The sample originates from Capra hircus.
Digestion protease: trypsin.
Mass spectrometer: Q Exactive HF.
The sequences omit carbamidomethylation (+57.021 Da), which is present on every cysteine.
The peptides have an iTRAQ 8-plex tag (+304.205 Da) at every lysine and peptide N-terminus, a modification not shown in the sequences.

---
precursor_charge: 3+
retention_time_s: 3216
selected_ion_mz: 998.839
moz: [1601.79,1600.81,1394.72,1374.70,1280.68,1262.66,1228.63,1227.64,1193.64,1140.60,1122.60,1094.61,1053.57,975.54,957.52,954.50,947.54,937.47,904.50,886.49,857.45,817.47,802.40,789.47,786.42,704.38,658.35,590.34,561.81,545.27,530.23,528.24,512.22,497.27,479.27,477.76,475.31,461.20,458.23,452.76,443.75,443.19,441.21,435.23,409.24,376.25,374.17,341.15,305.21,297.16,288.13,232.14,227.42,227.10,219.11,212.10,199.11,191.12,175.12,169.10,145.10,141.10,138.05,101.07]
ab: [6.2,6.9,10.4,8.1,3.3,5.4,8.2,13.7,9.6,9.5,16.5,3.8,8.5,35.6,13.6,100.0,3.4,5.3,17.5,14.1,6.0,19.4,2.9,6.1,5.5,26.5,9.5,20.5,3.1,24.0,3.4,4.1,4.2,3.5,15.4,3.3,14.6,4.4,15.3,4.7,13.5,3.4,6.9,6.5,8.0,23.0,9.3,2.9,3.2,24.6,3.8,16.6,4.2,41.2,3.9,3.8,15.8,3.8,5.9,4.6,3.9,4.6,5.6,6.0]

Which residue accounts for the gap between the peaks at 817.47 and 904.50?
The spacing comes out at 87.03. That corresponds to serine (S), residue mass 87.03.

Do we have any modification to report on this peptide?
No, none.

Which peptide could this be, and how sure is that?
{"AVDNLSAFASNPEFSSVPAQISPEGR": "99%"}

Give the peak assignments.
954.50,y9
227.10,int PE
975.54,b7
704.38,b4
297.16,int PAQ
545.27,y5
376.25,b1
590.34,b3
817.47,b5
904.50,b6
232.14,y2
1122.60,b8
199.11,int PE-CO
458.23,y4
475.31,b2
886.49,b6-H2O
1227.64,y12
957.52,b7-H2O
1394.72,b11
1193.64,b9
1140.60,y11
658.35,y6
374.17,int PEF
1053.57,y10
1374.70,y13
1600.81,y15
441.21,y4-NH3
789.47,a5
101.07,immonium Q
857.45,y8
175.12,y1
786.42,y7
1262.66,b10-H2O
937.47,y9-NH3
169.10,int PA
141.10,int PA-CO
461.20,int PEFS
528.24,y5-NH3
219.11,int AF
212.10,int NP
191.12,int AF-CO
1094.61,a8
497.27,int PAQIS
947.54,a7
477.76,y9++
1280.68,b10
305.21,tag ion
561.81,y11-H2O++
341.15,int NPE
802.40,y23+++